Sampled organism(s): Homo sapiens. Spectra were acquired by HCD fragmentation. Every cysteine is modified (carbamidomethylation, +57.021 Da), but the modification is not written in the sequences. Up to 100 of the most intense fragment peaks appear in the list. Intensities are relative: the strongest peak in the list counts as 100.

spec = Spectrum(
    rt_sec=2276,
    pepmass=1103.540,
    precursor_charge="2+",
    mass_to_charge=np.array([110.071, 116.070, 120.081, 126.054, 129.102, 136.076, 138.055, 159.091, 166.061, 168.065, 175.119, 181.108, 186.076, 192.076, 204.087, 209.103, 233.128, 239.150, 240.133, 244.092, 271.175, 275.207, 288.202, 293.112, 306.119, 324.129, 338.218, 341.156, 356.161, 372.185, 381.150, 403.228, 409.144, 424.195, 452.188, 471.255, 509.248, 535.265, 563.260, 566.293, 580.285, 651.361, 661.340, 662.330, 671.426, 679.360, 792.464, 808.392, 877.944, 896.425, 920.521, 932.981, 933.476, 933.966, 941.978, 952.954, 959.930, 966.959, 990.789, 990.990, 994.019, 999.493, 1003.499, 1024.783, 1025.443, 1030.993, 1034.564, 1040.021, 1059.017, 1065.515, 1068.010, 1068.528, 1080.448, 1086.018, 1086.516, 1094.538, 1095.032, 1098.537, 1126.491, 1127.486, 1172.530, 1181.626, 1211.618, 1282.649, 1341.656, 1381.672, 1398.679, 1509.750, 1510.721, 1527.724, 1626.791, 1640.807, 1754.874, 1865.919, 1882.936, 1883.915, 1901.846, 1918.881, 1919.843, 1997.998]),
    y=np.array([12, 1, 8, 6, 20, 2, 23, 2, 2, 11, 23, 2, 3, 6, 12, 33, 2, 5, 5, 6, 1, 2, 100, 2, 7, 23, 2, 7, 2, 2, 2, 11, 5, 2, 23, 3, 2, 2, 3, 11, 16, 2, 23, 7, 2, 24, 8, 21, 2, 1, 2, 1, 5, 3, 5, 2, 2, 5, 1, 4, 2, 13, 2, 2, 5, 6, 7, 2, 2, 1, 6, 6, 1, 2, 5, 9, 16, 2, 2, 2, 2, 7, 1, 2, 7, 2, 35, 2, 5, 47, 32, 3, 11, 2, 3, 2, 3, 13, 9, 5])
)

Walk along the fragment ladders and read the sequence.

The neutral mass of the precursor (m/z 1103.540, 2+) is 2205.065 Da.

For the y series, read from the C-terminus and start from water plus a proton (19.018):
y1 175.119: +156.101 = R
y2 288.202: +113.083 = L/I
y3 403.228: +115.026 = D
y4 566.293: +163.065 = Y
y6 792.464: +226.171 = perhaps L/I + L/I
y7 920.521: +128.057 = Q
y8 1034.564: +114.043 = N
y9 1181.626: +147.062 = F
y10 1341.656: +160.030 = C(+57.02)
y11 1398.679: +57.023 = G
y13 1626.791: +228.112 = possibly D + L/I, or E + V, or M + P
y14 1754.874: +128.083 = K
y15 1882.936: +128.062 = Q
Remaining mass between the last y ion and MH+: 323.14 = possibly H + W

The b series is read from the N-terminus and starts from a proton (1.007):
b2 209.103: +208.096 = possibly A + H
b3 324.129: +115.026 = D
b4 452.188: +128.059 = Q
b5 580.285: +128.097 = K
b6 679.360: +99.075 = V
b7 808.392: +129.032 = E
b9 1025.443: +217.051 = possibly C(+57.02) + G
b10 1172.530: +147.087 = F
b? 1527.724: +355.194 = an unassigned stretch
b? 1640.807: +113.083 = L/I
b? 1918.881: +278.074 = possibly D + Y, or M + M(+15.99)
Step from the final b ion to the whole peptide (MH+ - H2O): 269.18 = possibly L/I + R

Joining the ladders at b 1527.724 and y 792.464: 113.11 = L/I

That gives [208.096 Da]DQKVEGCFNQLLYDLR; these steps do not settle the rest. Any L could be I.

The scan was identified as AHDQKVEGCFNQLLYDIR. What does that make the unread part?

208.096 Da is AH, whose residues add up to 208.096.
Peptide mass: 2205.064 Da (calculated).

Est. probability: 0.99
Identified fragments: imm. H at 110.07, imm. F at 120.08, imm. Y at 136.08, y1 at 175.12, a2 at 181.11, b2 at 209.10, internal DQ at 244.09, y2-17 at 271.18, y2 at 288.20, b3-18 at 306.12, b3 at 324.13, internal DQK at 372.19, internal HDQ at 381.15, y3 at 403.23, a4 at 424.20, b4 at 452.19, internal DQKV at 471.26, internal HDQK at 509.25, b5-17 at 563.26, y4 at 566.29, b5 at 580.29, b6-18 at 661.34, b6-17 at 662.33, b6 at 679.36, y6 at 792.46, b7 at 808.39, y14^2 at 877.94, y7 at 920.52, y15-18^2 at 932.98, y15-17^2 at 933.48, y15^2 at 941.98, b16^2 at 959.93, y16-17^2 at 990.99, y16^2 at 999.49, b9 at 1025.44, y8 at 1034.56, y17-18^2 at 1059.02, y17^2 at 1068.01, precursor-18^2 at 1094.54, precursor-17^2 at 1095.03, b10 at 1172.53, y9 at 1181.63, y10 at 1341.66, y11-17 at 1381.67, y11 at 1398.68, y12-17 at 1510.72, b13 at 1527.72, y13 at 1626.79, b14 at 1640.81, y14 at 1754.87, y15-17 at 1865.92, y15 at 1882.94, b16-17 at 1901.85, b16 at 1918.88, y16 at 1998.00